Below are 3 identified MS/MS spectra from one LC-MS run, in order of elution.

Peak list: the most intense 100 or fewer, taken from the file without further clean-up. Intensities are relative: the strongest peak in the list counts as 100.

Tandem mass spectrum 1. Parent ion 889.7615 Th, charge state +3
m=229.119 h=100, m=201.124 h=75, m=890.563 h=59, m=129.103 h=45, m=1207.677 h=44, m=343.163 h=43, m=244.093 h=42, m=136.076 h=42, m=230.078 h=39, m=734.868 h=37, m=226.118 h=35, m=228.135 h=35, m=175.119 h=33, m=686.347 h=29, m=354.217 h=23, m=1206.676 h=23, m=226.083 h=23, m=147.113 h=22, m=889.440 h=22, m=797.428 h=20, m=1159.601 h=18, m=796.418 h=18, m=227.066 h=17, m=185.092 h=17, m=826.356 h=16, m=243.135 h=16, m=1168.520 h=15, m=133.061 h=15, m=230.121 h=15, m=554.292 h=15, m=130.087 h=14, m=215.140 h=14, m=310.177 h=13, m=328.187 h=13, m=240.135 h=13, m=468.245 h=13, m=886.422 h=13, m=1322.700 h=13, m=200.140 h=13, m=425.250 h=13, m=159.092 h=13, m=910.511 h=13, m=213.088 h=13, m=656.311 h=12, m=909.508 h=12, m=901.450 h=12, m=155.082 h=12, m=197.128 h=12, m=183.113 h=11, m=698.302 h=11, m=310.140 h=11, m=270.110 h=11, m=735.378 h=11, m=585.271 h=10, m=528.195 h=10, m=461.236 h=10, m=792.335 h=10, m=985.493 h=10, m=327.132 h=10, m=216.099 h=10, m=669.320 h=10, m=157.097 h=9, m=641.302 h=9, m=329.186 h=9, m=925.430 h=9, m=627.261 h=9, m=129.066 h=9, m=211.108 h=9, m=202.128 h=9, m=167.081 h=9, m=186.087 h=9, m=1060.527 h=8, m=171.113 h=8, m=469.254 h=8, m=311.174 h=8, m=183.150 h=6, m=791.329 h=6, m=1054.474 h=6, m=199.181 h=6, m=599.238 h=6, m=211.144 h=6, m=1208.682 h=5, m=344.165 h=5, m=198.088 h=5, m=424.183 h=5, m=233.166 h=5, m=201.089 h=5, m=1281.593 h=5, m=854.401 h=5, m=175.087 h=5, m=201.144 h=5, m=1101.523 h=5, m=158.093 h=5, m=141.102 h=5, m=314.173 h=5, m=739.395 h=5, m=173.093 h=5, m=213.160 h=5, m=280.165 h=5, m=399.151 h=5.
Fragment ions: 133.061 = y1, 461.236 = y4, 686.347 = y6, 1101.523 = y10, 985.493 = y18 2+, 226.118 = b3, 599.238 = b6, 698.302 = b7, 826.356 = b8, 925.430 = b9, 1054.474 = b10, 1168.520 = b11, 1281.593 = b12, 244.093 = y2-H2O, 669.320 = y6-NH3, 141.102 = a2
Call: APGDEEVQVENLITANATEPQKAEN [confident, 98%]
Measured neutral mass: 2666.263 Da
Another precursor seems to contribute: DLVQDPSLLGGTISAYK, charge 2, m/z 888.98; its peaks: 147.113 = y1, 229.119 = b2, 310.177 = y2, 328.187 = b3, 468.245 = y4, 796.418 = y8, 909.508 = y9, 1206.676 = y12

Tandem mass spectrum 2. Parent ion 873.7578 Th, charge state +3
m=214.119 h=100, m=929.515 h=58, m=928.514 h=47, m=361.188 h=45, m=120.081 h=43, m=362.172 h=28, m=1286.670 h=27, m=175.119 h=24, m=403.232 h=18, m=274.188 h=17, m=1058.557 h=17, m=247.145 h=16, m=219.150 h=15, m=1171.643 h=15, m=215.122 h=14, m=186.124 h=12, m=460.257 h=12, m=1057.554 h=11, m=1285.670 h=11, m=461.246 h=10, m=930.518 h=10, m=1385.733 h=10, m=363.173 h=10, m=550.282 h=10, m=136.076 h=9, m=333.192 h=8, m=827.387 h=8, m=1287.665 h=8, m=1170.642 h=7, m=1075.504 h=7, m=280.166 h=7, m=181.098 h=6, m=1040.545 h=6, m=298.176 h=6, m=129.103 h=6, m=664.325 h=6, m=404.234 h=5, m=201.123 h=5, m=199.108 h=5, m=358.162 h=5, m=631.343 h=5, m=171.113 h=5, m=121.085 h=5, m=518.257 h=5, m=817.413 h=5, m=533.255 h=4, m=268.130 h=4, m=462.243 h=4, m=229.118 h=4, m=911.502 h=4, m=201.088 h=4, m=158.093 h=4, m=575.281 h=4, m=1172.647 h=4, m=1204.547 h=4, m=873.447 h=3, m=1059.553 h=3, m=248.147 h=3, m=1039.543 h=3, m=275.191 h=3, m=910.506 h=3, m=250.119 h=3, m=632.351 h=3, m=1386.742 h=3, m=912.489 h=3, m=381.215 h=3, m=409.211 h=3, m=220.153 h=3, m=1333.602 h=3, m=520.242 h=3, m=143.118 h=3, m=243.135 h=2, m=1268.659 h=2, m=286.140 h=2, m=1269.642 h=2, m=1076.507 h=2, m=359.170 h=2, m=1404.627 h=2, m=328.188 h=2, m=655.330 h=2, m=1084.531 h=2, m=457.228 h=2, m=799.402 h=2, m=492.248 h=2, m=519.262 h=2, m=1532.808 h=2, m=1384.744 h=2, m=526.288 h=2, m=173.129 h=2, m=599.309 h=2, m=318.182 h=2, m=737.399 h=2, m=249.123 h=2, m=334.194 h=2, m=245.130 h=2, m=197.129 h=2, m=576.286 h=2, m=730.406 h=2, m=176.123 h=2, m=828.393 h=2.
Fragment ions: 175.119 = y1, 550.282 = y4, 664.325 = y5, 827.387 = y6, 1075.504 = y8, 1204.547 = y9, 1333.602 = y10, 1404.627 = y11, 520.242 = b5, 817.413 = b8, 1286.670 = b13, 158.093 = y1-NH3, 533.255 = y4-NH3, 799.402 = b8-H2O, 1084.531 = b11-H2O, 1268.659 = b13-H2O, 492.248 = a5, 268.130 = int PST-H2O, 280.166 = int PTV-H2O, 286.140 = int PST, 298.176 = int PTV, 359.170 = int NPF, 599.309 = int PSTIAE, 120.081 = imm F, 136.076 = imm Y, 121.085 = imm F isotope, 176.123 = y1 isotope, 828.393 = y6 isotope, 1076.507 = y8 isotope, 1287.665 = b13 isotope
Call: YGIGEPTVPSTIAEEFTYNPFMR [confident, 99%]
Measured neutral mass: 2618.252 Da

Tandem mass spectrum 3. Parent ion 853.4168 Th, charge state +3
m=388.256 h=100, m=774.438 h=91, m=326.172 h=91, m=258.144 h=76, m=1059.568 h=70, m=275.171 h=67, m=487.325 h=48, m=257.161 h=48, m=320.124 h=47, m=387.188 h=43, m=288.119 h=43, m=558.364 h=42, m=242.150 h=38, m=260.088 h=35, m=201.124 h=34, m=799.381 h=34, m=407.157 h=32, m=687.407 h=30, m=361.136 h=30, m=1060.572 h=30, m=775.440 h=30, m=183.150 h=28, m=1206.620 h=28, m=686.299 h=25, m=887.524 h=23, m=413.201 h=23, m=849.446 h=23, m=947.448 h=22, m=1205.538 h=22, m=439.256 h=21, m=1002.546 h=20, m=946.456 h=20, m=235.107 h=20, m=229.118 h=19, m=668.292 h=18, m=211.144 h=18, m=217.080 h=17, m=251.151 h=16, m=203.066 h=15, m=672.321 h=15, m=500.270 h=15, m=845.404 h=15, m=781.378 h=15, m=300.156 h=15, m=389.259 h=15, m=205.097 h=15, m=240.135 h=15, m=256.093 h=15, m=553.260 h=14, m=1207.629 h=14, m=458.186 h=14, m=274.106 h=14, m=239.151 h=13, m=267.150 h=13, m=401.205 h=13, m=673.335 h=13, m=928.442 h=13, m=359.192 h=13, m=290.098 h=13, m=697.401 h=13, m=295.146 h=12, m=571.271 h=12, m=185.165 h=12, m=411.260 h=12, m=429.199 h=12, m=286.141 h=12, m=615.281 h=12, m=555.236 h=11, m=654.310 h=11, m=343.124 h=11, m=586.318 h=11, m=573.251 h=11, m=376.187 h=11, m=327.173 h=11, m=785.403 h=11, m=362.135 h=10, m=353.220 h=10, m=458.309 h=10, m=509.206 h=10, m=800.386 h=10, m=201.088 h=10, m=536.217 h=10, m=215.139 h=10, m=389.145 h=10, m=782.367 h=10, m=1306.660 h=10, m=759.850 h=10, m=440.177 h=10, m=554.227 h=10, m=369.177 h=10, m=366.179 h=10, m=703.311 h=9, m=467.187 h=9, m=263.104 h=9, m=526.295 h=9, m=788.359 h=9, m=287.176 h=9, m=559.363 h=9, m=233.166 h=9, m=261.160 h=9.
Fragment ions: 275.171 = y2, 388.256 = y3, 487.325 = y4, 558.364 = y5, 687.407 = y6, 774.438 = y7, 887.524 = y8, 1002.546 = y9, 1059.568 = y10, 1206.620 = y11, 274.106 = b3, 361.136 = b4, 458.186 = b5, 571.271 = b6, 686.299 = b7, 799.381 = b8, 946.456 = b9, 1205.538 = b12, 257.161 = y2-H2O, 258.144 = y2-NH3, 256.093 = b3-H2O, 343.124 = b4-H2O, 440.177 = b5-H2O, 553.260 = b6-H2O, 668.292 = b7-H2O, 781.378 = b8-H2O, 928.442 = b9-H2O, 183.150 = int PI-CO, 201.088 = int EA, 201.124 = int LS, 203.066 = int SD, 205.097 = int FG, 211.144 = int PI, 217.080 = int SE, 229.118 = int ID, 233.166 = int LF-CO, 235.107 = int FS, 242.150 = int IQ, 260.088 = int SGD, 261.160 = int LF, 263.104 = int DF, 267.150 = int FF-CO, 286.141 = int GDL, 288.119 = int SEA, 290.098 = int SDS, 295.146 = int FF, 300.156 = int EAV, 320.124 = int GDF, 326.172 = int PID, 376.187 = int DLF, 387.188 = int SEAV, 401.205 = int LSEA, 407.157 = int FSGD, 413.201 = int DSPI, 439.256 = int PIDL, 327.173 = int PID isotope, 389.259 = y3 isotope, 559.363 = y5 isotope, 775.440 = y7 isotope, 800.386 = b8 isotope, 1060.572 = y10 isotope, 1207.629 = y11 isotope
Call: ASDSPIDLFSGDFFGDLSEAVIQK [confident, 99%]
Measured neutral mass: 2557.229 Da

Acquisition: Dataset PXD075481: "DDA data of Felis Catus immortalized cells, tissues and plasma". Sample source (organism): Felis catus. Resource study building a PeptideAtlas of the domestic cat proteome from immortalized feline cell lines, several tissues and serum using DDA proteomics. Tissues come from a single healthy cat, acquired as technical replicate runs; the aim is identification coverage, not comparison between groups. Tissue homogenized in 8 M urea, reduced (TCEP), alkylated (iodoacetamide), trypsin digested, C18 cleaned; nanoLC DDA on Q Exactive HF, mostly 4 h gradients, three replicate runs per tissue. The sample: material: brain tissue; health: healthy. The peptides come from proteins digested with trypsin. Peptides were fragmented with HCD and the spectra were recorded on Q Exactive HF.